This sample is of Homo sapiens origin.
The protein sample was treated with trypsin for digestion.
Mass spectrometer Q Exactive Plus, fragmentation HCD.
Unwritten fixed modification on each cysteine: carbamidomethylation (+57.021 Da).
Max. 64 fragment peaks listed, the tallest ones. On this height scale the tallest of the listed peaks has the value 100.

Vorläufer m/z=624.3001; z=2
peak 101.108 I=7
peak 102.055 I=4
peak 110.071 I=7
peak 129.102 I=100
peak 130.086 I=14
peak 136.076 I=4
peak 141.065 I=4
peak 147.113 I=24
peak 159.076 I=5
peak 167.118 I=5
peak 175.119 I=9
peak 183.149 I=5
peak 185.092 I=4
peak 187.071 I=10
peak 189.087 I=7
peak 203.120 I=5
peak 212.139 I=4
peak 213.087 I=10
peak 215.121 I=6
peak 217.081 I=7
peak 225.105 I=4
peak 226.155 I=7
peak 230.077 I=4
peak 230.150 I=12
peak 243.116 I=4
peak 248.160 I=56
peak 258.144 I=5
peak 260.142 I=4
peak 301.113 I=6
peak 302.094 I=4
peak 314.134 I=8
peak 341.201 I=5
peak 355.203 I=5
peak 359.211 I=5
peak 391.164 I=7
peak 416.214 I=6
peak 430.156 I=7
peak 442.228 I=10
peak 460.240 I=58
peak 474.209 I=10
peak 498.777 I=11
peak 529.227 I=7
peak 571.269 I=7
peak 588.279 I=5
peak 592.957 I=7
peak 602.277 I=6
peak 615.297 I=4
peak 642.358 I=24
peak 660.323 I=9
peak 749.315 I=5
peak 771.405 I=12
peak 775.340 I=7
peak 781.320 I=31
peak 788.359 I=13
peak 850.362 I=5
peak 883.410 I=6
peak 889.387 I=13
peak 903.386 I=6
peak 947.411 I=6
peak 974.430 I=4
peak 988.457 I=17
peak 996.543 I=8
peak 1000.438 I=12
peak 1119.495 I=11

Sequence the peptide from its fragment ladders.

From precursor m/z 624.3001 and charge 2+, the neutral mass comes to 1246.586 Da.

The y series is read from the C-terminus and starts from water plus a proton (19.018):
y1 147.113: +128.095 = K
y2 248.160: +101.047 = T
y4 460.240: +212.080 = a gap consistent with D + P
y6 660.323: +200.083 = a gap consistent with A + E
y7 775.340: +115.017 = D
y8 889.387: +114.047 = N
y9 988.457: +99.070 = V
y10 1119.495: +131.038 = M
Beyond the last y ion, up to the whole peptide (MH+): 128.10 = K

The b ions, taken from the N-terminus, build up from a proton (1.007):
b2 260.142: +259.135 = a gap consistent with K + M
b3 359.211: +99.069 = V
b5 588.279: +229.068 = a gap consistent with D + N
b7 788.359: +200.080 = a gap consistent with A + E
b9 1000.438: +212.079 = a gap consistent with D + P
Remaining mass between the last b ion and MH+ - H2O: 229.14 = a gap consistent with K + T

Sequence with mass gaps: KMVND(200.080 Da)(212.079 Da)TK.

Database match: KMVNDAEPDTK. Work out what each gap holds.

200.080 Da is AE, whose residues add up to 200.080.
212.079 Da is PD, whose residues add up to 212.080.
Calculated mass 1246.586 Da; observed 1246.586 Da.

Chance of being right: 99%
What each peak is: y1-H2O = 129.102, y4 = 460.240, y2 = 248.160, y1 = 147.113, y9 = 988.457, y1-NH3 = 130.086, y8 = 889.387, b7 = 788.359, b9 = 1000.438, y2-H2O = 230.150, y10 = 1119.495, int PD = 213.087, y4-H2O = 442.228, y6 = 660.323, int PDT = 314.134, y5-H2O = 571.269, int NDAE = 430.156, int DT-CO = 189.087, int DT = 217.081, y7 = 775.340, a1 = 101.108, int NDA = 301.113, b5 = 588.279, b3 = 359.211, b3-H2O = 341.201, immonium E = 102.055, int ND = 230.077, b2 = 260.142, b2-NH3 = 243.116, int PD-CO = 185.092, p-H2O²⁺ = 615.297
Further peaks fit a co-eluting peptide: ADDPTM[Oxidation]GEGPDK (2+), giving b2 = 187.071, y4 = 416.214, y6 = 602.277, y7 = 749.315, y8 = 850.362, y9 = 947.411